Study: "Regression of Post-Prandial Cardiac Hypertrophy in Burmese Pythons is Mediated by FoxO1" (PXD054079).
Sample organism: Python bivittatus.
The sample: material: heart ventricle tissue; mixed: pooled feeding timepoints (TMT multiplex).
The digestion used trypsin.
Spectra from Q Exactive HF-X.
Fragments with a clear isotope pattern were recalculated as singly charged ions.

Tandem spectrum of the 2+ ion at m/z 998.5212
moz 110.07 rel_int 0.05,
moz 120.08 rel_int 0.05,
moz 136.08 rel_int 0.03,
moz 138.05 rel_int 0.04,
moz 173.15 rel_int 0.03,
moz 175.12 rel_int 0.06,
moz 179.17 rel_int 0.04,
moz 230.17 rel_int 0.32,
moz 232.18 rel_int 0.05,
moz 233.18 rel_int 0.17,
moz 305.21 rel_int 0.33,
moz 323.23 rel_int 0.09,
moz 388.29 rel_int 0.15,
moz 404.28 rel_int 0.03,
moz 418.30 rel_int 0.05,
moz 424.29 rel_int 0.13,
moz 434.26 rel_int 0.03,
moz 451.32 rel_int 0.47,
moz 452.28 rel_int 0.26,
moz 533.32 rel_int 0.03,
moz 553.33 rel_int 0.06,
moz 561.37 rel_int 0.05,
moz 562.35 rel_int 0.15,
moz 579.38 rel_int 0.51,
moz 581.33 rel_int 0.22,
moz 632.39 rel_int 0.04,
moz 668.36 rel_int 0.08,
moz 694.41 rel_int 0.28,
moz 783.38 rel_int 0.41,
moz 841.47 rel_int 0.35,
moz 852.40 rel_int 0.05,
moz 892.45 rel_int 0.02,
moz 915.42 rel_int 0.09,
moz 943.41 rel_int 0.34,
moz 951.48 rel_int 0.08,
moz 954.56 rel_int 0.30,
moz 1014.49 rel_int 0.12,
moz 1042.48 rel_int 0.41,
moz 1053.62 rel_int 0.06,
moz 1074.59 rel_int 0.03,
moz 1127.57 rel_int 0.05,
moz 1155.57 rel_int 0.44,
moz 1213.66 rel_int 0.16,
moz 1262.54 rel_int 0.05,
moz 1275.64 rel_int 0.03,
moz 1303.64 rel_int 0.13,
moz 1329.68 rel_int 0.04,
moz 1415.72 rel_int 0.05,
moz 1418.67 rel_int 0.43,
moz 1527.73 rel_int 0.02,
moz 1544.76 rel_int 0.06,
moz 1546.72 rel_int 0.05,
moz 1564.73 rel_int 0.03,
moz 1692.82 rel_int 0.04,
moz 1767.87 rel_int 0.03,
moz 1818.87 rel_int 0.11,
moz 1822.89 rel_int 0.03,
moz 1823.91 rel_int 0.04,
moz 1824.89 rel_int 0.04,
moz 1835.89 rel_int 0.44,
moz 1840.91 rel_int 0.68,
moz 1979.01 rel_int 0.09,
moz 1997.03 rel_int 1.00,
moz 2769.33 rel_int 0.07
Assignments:
451.32,y1 +K[+304.2071]
579.38,y2 +Q
694.41,y3 +D
841.47,y4 +F
954.56,y5 +L
1053.62,y6 +V
1213.66,y7 +C[+57.0215]
1415.72,y9 +SD
1544.76,y10 +E
452.28,b1 +[+304.2071]-F
581.33,b2 +E
668.36,b3 +S
783.38,b4 +D
943.41,b5 +C[+57.0215]
1042.48,b6 +V
1155.57,b7 +L
561.37,y2-H2O
562.35,y2-NH3
424.29,a1
553.33,a2
915.42,a5
1014.49,a6
1127.57,a7
120.08,imm. F
305.21,tag ion
Sequence: [+304.2071]-FESDC[+57.0215]VLFDQK[+304.2071]
Est. probability: 0.99
Elemental formula: C77[13C]14H140N16[15N]4O27S | Calculated monoisotopic mass: 1995.0269 Da | Error: +0.5 ppm | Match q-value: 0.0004 | Source protein: Alpha-2-HS-glycoprotein (AHSG, A0A9F2WAQ5) | Protein positions: 248-258 | Protein's organism: Python bivittatus